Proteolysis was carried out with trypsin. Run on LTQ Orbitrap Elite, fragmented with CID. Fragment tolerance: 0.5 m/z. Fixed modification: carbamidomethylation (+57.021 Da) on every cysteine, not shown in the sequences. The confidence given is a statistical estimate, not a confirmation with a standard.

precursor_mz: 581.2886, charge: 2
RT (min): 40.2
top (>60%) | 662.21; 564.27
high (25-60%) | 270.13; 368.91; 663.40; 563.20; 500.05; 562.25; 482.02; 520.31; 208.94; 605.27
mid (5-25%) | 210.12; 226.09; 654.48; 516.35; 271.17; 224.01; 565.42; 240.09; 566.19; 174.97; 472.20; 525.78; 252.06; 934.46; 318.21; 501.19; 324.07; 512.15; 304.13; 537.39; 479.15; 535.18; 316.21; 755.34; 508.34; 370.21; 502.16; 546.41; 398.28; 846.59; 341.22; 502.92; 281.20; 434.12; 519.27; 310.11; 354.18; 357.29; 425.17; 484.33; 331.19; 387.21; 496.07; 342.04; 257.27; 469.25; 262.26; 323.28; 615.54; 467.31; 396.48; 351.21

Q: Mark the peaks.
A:
174.97  y_1 +R
508.34  y_4 +VM[+15.9949]S
605.27  y_5 +P
662.21  y_6 +G
387.21  b_4
500.05  b_5 +L
368.91  b_4-H2O
501.19  b_5 iso1
663.40  y_6 iso1

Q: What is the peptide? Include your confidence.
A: EGEALGPVM[+15.9949]SR
Reliability: confident
Next best: nothing close

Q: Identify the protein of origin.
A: Inosine/xanthosine triphosphatase (yjjX, Q8XB14), residues 116 to 126.

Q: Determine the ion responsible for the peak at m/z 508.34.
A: m/z 508.34, ion y_4, the last 4 residues (VMSR), charge 1+.

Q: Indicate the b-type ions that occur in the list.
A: b4 and b5.